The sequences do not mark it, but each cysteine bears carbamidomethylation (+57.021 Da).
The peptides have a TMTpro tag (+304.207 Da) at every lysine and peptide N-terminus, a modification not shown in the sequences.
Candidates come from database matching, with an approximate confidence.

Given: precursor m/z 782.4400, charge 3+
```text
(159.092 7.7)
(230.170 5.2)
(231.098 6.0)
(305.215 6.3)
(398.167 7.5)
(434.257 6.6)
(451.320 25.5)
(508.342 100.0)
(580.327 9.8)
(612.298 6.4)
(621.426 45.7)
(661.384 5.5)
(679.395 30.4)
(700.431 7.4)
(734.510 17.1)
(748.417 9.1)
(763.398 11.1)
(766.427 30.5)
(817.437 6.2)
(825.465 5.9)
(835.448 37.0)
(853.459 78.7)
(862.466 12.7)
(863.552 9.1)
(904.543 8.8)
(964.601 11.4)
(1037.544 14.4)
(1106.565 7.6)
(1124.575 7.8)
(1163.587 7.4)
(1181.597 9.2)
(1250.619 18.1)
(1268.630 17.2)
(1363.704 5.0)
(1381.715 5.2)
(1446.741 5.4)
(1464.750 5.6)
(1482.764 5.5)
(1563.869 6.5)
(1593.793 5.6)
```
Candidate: TSSVSSPSSGSLTELLGK (99%)
PTMs: only the fixed ones
Monoisotopic mass: 2344.2983 Da
Mass error: -0.0 ppm
Bonds covered: 14 of 17
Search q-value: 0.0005
Measured neutral mass: 2344.298 Da
Order not fixed by the main ion series: T1-S3, P7-S8
Fragment matches: 231.098 (int(TE)); 305.215 (cleaved tag); 451.320 (y1); 508.342 (y2); 580.327 (b3); 621.426 (y3); 661.384 (b4-18); 679.395 (b4); 734.510 (y4); 748.417 (b5-18); 766.427 (b5); 825.465 (a6); 835.448 (b6-18); 853.459 (b6); 863.552 (y5); 964.601 (y6); 1037.544 (b8); 1106.565 (b9-18); 1124.575 (b9); 1163.587 (b10-18); 1181.597 (b10); 1250.619 (b11-18); 1268.630 (b11); 1363.704 (b12-18); 1381.715 (b12); 1464.750 (b13-18); 1482.764 (b13); 1593.793 (b14-18)

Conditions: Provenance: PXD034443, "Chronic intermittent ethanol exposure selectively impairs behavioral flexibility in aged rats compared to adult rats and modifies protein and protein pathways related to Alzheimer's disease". The specimen is from Rattus norvegicus. Recorded for this sample: material: hippocampus; time: aged (70 weeks old at start); tmt mix: ethanol gavage and water gavage rats; fraction: 10. Protease for the digest: trypsin. The mass spectrometer was Q Exactive HF.